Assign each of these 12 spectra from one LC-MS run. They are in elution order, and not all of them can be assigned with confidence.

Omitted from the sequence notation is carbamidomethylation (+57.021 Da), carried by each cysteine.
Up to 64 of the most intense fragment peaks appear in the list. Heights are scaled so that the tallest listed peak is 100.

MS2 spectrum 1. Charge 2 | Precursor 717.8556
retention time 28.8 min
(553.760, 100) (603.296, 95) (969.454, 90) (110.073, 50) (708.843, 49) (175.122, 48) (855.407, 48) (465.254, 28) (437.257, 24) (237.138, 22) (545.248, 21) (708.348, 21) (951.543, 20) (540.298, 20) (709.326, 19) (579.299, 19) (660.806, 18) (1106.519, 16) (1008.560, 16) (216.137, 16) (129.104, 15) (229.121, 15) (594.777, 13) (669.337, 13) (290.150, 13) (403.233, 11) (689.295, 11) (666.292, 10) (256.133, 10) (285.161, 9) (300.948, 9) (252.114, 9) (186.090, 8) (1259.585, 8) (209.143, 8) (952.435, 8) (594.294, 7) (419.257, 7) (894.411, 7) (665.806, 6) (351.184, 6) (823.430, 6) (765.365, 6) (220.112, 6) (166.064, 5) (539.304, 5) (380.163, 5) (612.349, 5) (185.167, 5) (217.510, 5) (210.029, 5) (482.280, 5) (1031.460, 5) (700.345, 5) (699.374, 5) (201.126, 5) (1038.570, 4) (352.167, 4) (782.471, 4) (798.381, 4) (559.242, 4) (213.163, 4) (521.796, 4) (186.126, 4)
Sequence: LDVHNGEEHLDR at M+1
Chance of being right: 99%
Close rivals: none
Mods: none
Peak labels: y1 (175.122), y2 (290.150), y3 (403.233), y4 (540.298), y5 (669.337), y6 (798.381), y7 (855.407), y8 (969.454), y9 (1106.519), y9²⁺ (553.760), y10²⁺ (603.296), y11²⁺ (660.806), b2 (229.121), b4 (465.254), b5 (579.299), b7 (765.365), b8 (894.411), b9 (1031.460), b11 (1259.585), y8-NH3 (952.435), y9-NH3²⁺ (545.248), y10-H2O²⁺ (594.294), y10-NH3²⁺ (594.777), a2 (201.126), a4 (437.257), precursor-H2O²⁺ (708.348), precursor-NH3²⁺ (708.843), internal VH-CO (209.143), internal VH (237.138), internal HN (252.114), internal VHN (351.184), internal DVH (352.167), Imm-H (110.073)

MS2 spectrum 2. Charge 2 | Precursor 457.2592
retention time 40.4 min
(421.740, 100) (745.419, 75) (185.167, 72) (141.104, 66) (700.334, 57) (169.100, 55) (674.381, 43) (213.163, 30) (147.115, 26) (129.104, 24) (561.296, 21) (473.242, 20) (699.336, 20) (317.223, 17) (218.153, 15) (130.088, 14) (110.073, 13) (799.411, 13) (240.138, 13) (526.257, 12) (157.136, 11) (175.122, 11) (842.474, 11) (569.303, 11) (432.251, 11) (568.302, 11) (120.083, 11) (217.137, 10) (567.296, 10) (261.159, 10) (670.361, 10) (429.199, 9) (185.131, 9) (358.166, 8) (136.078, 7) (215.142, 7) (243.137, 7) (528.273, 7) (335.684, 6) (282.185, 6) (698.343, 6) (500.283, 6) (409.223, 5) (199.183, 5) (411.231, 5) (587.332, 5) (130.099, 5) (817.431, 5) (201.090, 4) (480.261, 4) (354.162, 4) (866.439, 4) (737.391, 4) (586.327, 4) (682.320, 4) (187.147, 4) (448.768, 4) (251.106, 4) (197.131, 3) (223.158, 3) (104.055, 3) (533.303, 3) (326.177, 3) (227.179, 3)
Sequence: APALEDVAK
Chance of being right: 99%
Close rivals: none
Mods: none
Peak labels: y1 (147.115), y2 (218.153), y3 (317.223), y4 (432.251), y5 (561.296), y6 (674.381), y7 (745.419), y8 (842.474), y8²⁺ (421.740), b2 (169.100), b3 (240.138), y1-H2O (129.104), y1-NH3 (130.088), a2 (141.104), internal AL-CO (157.136), internal AL (185.131), internal LE-CO (215.142), internal LE (243.137), internal PAL (282.185), internal LED (358.166), internal PALE (411.231), internal PALED (526.257)

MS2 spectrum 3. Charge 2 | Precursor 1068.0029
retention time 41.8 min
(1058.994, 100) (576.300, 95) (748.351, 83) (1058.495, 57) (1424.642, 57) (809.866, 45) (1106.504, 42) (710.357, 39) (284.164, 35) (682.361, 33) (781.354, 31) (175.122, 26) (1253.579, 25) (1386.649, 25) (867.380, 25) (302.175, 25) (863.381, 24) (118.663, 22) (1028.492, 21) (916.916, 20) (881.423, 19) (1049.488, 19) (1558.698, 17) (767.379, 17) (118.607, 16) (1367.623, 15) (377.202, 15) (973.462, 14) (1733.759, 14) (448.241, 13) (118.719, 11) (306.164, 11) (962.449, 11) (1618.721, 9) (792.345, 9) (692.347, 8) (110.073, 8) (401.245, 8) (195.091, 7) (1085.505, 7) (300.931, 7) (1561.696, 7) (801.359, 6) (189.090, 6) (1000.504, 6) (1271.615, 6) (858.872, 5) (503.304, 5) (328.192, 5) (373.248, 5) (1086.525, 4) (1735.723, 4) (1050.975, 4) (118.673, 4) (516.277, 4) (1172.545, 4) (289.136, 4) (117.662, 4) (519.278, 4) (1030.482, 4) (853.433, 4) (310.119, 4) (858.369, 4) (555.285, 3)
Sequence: STLVDGHGNFGSVDGDGAAAMR at M+1
Chance of being right: 99%
Close rivals: none
Mods: none
Peak labels: y1 (175.122), y2 (306.164), y3 (377.202), y4 (448.241), y5 (519.278), y6 (576.300), y8 (748.351), y9 (863.381), y10 (962.449), y11 (1049.488), y12 (1106.504), y13 (1253.579), y14 (1367.623), y15 (1424.642), y16 (1561.696), y16²⁺ (781.354), y17 (1618.721), y17²⁺ (809.866), y18 (1733.759), y18²⁺ (867.380), y19²⁺ (916.916), y20²⁺ (973.462), b2 (189.090), b3 (302.175), b4 (401.245), b5 (516.277), b7 (710.357), b8 (767.379), b9 (881.423), b10 (1028.492), b12 (1172.545), b13 (1271.615), b14 (1386.649), b16 (1558.698), y2-NH3 (289.136), y17-NH3²⁺ (801.359), y18-H2O²⁺ (858.369), y18-NH3²⁺ (858.872), b3-H2O (284.164), b6-H2O (555.285), b7-H2O (692.347), a4 (373.248), a7 (682.361), a9 (853.433), a10 (1000.504), precursor-H2O²⁺ (1058.495), precursor-NH3²⁺ (1058.994), internal GH (195.091), internal DGH (310.119), internal LVD (328.192), Imm-H (110.073)

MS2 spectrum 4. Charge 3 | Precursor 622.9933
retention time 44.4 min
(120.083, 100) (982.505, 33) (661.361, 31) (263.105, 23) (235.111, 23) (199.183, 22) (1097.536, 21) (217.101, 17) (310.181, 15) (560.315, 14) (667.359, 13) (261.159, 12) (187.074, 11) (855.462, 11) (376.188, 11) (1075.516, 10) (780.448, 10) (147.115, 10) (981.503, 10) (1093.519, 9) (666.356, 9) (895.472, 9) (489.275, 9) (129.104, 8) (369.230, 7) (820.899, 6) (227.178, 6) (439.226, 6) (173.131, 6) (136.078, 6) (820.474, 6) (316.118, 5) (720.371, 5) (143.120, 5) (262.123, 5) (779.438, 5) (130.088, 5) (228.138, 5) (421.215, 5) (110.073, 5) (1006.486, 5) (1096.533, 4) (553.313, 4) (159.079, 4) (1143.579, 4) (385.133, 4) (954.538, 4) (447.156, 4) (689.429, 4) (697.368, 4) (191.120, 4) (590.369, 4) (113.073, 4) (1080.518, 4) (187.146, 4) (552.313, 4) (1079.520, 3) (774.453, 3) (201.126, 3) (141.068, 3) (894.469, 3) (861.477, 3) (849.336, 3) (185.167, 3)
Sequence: LISCHLGN[Ammonia-loss]GASITAIDGGK
Chance of being right: 60%
Close rivals: none
Peak labels: y1 (147.115), y3 (261.159), y4 (376.188), y5 (489.275), y6 (560.315), y7 (661.361), y8 (774.453), y9 (861.477), y13 (1143.579), y15²⁺ (697.368), y17²⁺ (820.899), b2 (227.178), b10 (1006.486), b11 (1093.519), y1-H2O (129.104), y1-NH3 (130.088), b11-H2O (1075.516), a2 (199.183), internal SCH (385.133), Imm-H (110.073)

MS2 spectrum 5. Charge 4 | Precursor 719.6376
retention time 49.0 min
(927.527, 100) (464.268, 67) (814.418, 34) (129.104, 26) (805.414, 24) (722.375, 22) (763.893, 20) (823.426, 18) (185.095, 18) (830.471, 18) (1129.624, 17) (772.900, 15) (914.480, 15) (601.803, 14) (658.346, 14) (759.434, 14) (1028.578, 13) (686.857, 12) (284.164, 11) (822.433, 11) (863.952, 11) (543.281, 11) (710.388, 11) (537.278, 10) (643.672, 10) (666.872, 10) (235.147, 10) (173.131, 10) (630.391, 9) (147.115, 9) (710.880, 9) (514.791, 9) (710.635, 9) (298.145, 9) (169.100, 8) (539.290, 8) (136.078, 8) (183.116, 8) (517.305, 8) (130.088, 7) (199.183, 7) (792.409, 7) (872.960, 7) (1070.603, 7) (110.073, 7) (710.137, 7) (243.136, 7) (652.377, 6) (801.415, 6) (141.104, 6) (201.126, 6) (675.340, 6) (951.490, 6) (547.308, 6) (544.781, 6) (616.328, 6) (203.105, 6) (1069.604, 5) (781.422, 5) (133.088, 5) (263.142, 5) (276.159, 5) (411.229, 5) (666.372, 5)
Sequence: KATASTDYLHNIGATTVTTPAELQLEK at M+2
Chance of being right: 99%
Close rivals: none
Mods: none
Peak labels: y1 (147.115), y2 (276.159), y4 (517.305), y5 (630.391), y6 (759.434), y7 (830.471), y8 (927.527), y8²⁺ (464.268), y9 (1028.578), y9²⁺ (514.791), y10 (1129.624), b7 (675.340), b9 (951.490), b10²⁺ (544.781), b11²⁺ (601.803), b12²⁺ (658.346), b13²⁺ (686.857), b14²⁺ (722.375), b15²⁺ (772.900), b16²⁺ (823.426), b17²⁺ (872.960), y1-H2O (129.104), y1-NH3 (130.088), b2-NH3 (183.116), b3-NH3 (284.164), b6-NH3 (543.281), b15-H2O²⁺ (763.893), b16-H2O²⁺ (814.418), b17-H2O²⁺ (863.952), b18-H2O²⁺ (914.480), internal PA-CO (141.104), internal PA (169.100), internal TV-CO (173.131), internal TT-H2O (185.095), internal TV (201.126), internal TT (203.105), internal EL (243.136), internal PAE (298.145), internal PAEL (411.229), internal PAELQ (539.290), internal PAELQL (652.377), Imm-H (110.073), Imm-Y (136.078)

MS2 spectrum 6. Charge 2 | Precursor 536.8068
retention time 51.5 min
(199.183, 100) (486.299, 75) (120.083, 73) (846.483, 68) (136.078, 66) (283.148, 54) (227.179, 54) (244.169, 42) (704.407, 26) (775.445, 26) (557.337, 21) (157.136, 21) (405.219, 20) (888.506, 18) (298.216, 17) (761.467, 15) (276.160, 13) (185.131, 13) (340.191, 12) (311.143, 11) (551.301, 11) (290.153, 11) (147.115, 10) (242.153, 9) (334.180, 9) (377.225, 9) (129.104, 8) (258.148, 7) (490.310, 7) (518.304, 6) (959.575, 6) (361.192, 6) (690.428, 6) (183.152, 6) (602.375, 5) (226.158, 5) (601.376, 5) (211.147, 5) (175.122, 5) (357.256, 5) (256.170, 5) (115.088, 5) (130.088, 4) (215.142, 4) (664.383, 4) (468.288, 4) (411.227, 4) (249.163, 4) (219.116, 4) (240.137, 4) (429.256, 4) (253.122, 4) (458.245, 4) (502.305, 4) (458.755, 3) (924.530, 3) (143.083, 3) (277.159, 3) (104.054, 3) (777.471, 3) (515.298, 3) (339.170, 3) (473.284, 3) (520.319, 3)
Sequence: FYAGIYIPK at M+1
Chance of being right: 95%
Close rivals: none
Mods: none
Peak labels: y1 (147.115), y2 (244.169), y3 (357.256), y4 (520.319), y6 (690.428), y7 (761.467), y8 (924.530), b2 (311.143), y1-H2O (129.104), y1-NH3 (130.088), y2-H2O (226.158), a2 (283.148), internal AGI (242.153), internal GIY (334.180), internal YAGI (405.219), Imm-F (120.083), Imm-Y (136.078)

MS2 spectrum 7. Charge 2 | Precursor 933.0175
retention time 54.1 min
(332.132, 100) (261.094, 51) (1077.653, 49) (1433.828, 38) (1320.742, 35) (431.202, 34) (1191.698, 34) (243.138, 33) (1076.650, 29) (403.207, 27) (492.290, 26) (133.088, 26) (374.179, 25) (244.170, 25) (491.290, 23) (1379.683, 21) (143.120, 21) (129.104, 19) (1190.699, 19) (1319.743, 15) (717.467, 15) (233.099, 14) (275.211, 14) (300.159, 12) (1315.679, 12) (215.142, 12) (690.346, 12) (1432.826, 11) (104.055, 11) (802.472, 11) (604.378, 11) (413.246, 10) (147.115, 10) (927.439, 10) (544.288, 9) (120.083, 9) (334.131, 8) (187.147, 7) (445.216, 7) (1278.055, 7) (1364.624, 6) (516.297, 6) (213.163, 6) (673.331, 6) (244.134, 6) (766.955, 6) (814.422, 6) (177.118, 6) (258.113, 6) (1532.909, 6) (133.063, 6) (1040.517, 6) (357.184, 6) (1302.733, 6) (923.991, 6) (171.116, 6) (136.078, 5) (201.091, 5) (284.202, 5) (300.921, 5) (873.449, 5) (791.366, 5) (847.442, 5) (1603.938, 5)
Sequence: MEAVLENPYVLITDKK at M+2
Chance of being right: 99%
Close rivals: none
Mods: none
Peak labels: y1 (147.115), y2 (275.211), y4 (491.290), y5 (604.378), y6 (717.467), y9 (1076.650), y10 (1190.699), y11 (1319.743), y12 (1432.826), b2 (261.094), b3 (332.132), b4 (431.202), b5 (544.288), b6 (673.331), y1-H2O (129.104), a2 (233.099), a4 (403.207), internal AVL (284.202), internal EAV (300.159), internal LEN (357.184), internal EAVL (413.246), Imm-M (104.055), Imm-Y (136.078), y9 13C (1077.653), y10 13C (1191.698), y11 13C (1320.742), y12 13C (1433.828)

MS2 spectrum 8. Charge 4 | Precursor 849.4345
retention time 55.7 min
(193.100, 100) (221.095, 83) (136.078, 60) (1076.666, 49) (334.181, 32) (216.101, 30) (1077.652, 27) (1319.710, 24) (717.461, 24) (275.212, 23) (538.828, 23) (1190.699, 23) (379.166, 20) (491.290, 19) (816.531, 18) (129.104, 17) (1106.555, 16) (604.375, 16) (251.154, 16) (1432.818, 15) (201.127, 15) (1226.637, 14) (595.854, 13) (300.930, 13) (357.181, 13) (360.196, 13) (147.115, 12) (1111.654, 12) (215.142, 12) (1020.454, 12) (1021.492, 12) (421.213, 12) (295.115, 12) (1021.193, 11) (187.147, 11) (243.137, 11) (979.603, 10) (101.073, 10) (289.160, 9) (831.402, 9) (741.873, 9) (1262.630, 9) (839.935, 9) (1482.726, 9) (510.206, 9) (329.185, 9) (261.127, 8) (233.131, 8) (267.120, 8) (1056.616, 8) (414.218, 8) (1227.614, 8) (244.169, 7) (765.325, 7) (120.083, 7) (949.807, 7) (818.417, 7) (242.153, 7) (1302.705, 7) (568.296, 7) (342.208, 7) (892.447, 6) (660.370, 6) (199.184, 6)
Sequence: GYLSQYMVTDNDKM[Oxidation]EAVLENPYVLITDKK at M+1
Chance of being right: 90%
Close rivals: GYLSQYM[Oxidation]VTDNDKMEAVLENPYVLITDKK at M+1, 10%
Positional isomers that this scan does not fully resolve.
Mods: oxidation on M14
Peak labels, assuming the first: y1 (147.115), y2 (275.212), y4 (491.290), y5 (604.375), y6 (717.461), y7 (816.531), y8 (979.603), y9²⁺ (538.828), y10 (1190.699), y10²⁺ (595.854), y11²⁺ (660.370), y12 (1432.818), y21²⁺ (1226.637), b2 (221.095), b3 (334.181), b4 (421.213), y1-H2O (129.104), y11-NH3 (1302.705), a2 (193.100), internal IT-CO (187.147), internal LS (201.127), internal IT (215.142), internal SQ (216.101), internal PY-CO (233.131), internal LE (243.137), internal PY (261.127), internal YM-CO (267.120), internal YM (295.115), internal LSQ (329.185), internal VLE (342.208), internal LEN (357.181), internal PYV (360.196), internal SQY (379.166), internal SQYM (510.206), Imm-Q (101.073), Imm-Y (136.078)

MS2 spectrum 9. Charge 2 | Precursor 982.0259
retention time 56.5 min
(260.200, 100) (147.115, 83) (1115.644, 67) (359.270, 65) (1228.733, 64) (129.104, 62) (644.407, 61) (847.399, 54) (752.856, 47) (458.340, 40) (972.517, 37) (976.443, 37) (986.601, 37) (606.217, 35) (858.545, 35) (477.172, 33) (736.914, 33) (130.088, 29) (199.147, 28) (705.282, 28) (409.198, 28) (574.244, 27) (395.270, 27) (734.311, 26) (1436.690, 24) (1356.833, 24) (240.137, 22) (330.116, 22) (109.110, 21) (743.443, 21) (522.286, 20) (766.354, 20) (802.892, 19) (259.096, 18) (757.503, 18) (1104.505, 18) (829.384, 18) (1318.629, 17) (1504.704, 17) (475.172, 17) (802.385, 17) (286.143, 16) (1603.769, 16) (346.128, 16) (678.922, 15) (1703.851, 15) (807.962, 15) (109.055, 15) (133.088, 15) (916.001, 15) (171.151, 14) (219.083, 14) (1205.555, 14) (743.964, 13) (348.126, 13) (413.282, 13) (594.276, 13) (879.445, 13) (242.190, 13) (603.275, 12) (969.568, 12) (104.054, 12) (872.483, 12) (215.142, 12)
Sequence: MSEEEKLEQTIGEVVIK at M+1
Chance of being right: 99%
Close rivals: none
Mods: none
Peak labels: y1 (147.115), y2 (260.200), y3 (359.270), y4 (458.340), y6 (644.407), y8 (858.545), y9 (986.601), y10 (1115.644), y11 (1228.733), y12 (1356.833), y12²⁺ (678.922), y13²⁺ (743.443), y14²⁺ (807.962), y15²⁺ (872.483), y16²⁺ (916.001), b2 (219.083), b3 (348.126), b4 (477.172), b5 (606.217), b6 (734.311), b7 (847.399), b8 (976.443), b9 (1104.505), b10 (1205.555), b10²⁺ (603.275), b11 (1318.629), b13 (1504.704), b13²⁺ (752.856), b14 (1603.769), b14²⁺ (802.385), y1-H2O (129.104), y1-NH3 (130.088), y2-H2O (242.190), y9-NH3 (969.568), b3-H2O (330.116), b7-H2O (829.384), b10-H2O²⁺ (594.276), precursor-H2O²⁺ (972.517), internal VV-CO (171.151), internal VV (199.147), internal TI (215.142), internal EE (259.096), internal GEV (286.143), internal SEE (346.128), internal SEEE (475.172), Imm-M (104.054), b14²⁺ 13C (802.892)

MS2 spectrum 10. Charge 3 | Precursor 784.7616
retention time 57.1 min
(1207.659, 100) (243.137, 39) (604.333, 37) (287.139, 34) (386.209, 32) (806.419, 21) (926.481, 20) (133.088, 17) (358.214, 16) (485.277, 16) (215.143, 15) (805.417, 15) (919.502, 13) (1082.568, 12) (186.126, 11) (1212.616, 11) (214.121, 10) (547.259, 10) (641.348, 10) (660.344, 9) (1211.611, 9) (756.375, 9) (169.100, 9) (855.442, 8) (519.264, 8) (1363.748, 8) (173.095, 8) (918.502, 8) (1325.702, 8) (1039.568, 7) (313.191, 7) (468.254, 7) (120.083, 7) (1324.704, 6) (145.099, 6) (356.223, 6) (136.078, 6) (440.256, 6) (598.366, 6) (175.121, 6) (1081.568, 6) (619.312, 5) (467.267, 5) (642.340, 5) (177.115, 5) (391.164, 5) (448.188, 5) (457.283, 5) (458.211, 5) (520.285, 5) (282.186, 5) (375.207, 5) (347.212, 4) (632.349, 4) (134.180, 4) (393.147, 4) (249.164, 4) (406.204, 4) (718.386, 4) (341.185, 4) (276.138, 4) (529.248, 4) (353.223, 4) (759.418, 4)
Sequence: TANVVLGDAFGVPAIAVDTHVER at M+1
Chance of being right: 99%
Close rivals: none
Mods: none
Peak labels: y1 (175.121), y5 (641.348), y6 (756.375), y7 (855.442), y8 (926.481), y9 (1039.568), y9²⁺ (520.285), y11 (1207.659), y11²⁺ (604.333), y13 (1363.748), b2 (173.095), b3 (287.139), b4 (386.209), b5 (485.277), b6 (598.366), b5-H2O (467.267), b5-NH3 (468.254), a2 (145.099), a4 (358.214), a5 (457.283), internal PA (169.100), internal NV-CO (186.126), internal NV (214.121), internal AFG (276.138), internal PAI (282.186), internal NVV (313.191), internal PAIA (353.223), internal AFGV (375.207), internal GDAF (391.164), Imm-F (120.083)

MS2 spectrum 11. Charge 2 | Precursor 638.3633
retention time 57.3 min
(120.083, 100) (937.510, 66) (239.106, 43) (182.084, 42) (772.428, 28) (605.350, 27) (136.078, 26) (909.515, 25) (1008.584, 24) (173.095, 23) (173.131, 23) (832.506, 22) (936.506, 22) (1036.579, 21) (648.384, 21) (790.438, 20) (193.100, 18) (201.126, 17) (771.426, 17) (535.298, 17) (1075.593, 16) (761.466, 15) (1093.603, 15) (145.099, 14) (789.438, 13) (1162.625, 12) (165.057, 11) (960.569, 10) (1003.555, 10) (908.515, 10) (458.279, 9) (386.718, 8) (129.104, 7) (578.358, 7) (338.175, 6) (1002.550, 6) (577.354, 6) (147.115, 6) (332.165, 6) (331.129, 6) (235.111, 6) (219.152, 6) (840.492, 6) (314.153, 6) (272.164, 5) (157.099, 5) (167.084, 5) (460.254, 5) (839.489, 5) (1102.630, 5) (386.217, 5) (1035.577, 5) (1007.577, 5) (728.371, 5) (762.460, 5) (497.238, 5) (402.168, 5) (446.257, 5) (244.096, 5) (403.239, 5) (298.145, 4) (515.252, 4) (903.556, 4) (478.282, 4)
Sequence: LSN[Deamidated]GAAILGSMLK
Chance of being right: 99%
Close rivals: none
Mods: deamidation on N3
Peak labels: y1 (147.115), y5 (535.298), y6 (648.384), y7 (761.466), y8 (832.506), y10 (960.569), y11 (1075.593), y12 (1162.625), b2 (201.126), b6 (515.252), y1-H2O (129.104), b3-H2O (298.145), b6-H2O (497.238), a2 (173.131)

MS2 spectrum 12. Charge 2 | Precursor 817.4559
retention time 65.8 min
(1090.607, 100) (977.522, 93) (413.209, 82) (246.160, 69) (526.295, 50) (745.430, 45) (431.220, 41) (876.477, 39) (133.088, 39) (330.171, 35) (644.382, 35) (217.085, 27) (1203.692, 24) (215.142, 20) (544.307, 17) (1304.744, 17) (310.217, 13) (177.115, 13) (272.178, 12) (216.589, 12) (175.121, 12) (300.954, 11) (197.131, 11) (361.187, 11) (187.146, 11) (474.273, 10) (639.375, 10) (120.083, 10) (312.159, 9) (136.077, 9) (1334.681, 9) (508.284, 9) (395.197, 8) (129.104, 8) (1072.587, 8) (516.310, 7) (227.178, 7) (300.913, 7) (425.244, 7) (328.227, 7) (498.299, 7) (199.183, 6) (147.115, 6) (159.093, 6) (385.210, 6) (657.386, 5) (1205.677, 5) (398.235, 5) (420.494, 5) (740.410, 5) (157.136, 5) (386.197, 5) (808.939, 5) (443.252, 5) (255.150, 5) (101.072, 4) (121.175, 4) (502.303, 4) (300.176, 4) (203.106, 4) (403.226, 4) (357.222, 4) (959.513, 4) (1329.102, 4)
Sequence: TDLTILTMTGILDAR
Chance of being right: 99%
Close rivals: none
Mods: none
Peak labels: y1 (175.121), y2 (246.160), y3 (361.187), y4 (474.273), y6 (644.382), y7 (745.430), y8 (876.477), y9 (977.522), y10 (1090.607), y11 (1203.692), y12 (1304.744), b2 (217.085), b3 (330.171), b4 (431.220), b5 (544.307), b6 (657.386), y9-H2O (959.513), y10-H2O (1072.587), b3-H2O (312.159), b4-H2O (413.209), b5-H2O (526.295), b6-H2O (639.375), a4 (403.226), a5 (516.310), precursor-NH3²⁺ (808.939), internal LT-CO (187.146), internal LT-H2O (197.131), internal IL-CO (199.183), internal LT (215.142), internal IL (227.178), internal LTI-H2O (310.217), internal LTI (328.227)

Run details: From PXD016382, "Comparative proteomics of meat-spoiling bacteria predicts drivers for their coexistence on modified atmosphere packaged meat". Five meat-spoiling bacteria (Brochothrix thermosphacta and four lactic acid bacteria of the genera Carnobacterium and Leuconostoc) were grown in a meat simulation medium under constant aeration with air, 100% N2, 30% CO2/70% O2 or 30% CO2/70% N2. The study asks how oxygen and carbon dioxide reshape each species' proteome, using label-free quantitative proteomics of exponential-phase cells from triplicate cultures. Sample conditions: material: bacterial cells; medium: meat simulation medium; time: exponential growth phase. Protease used: trypsin. Peptides were fragmented with HCD and the spectra were recorded on Q Exactive HF-X.